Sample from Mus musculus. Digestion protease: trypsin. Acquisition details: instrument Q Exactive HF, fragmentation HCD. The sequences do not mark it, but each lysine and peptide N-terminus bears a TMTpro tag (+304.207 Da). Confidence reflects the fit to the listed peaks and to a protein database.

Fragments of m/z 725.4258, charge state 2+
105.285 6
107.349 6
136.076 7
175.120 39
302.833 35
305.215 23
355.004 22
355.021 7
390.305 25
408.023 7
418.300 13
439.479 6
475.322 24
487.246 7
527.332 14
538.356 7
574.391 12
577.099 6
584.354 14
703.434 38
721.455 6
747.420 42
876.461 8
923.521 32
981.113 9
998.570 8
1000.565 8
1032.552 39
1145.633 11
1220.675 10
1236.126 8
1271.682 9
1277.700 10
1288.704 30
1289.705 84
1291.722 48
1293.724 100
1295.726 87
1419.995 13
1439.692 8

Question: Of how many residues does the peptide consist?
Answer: Number of residues: 11.

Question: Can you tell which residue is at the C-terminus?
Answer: Arginine (R).

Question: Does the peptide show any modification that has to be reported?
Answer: None to report.

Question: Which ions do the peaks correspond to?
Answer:
747.42 → y7
1032.55 → y10
175.12 → y1
703.43 → b4
923.52 → b6
390.31 → a1
475.32 → b2
305.22 → intact tag
527.33 → y5
584.35 → y6
418.30 → b1
574.39 → b3
876.46 → y8
136.08 → immonium Y

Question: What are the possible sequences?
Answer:
  LGVEYGPAAIR, probability 99%

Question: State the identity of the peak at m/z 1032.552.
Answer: For m/z 1032.552, the assignment is y10: the last 10 residues (GVEYGPAAIR), charge 1+.

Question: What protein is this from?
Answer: Arginase-2, mitochondrial (Arg2, O08691), residues 40 to 50.

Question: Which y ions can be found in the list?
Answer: y1, y5, y6, y7, y8 and y10.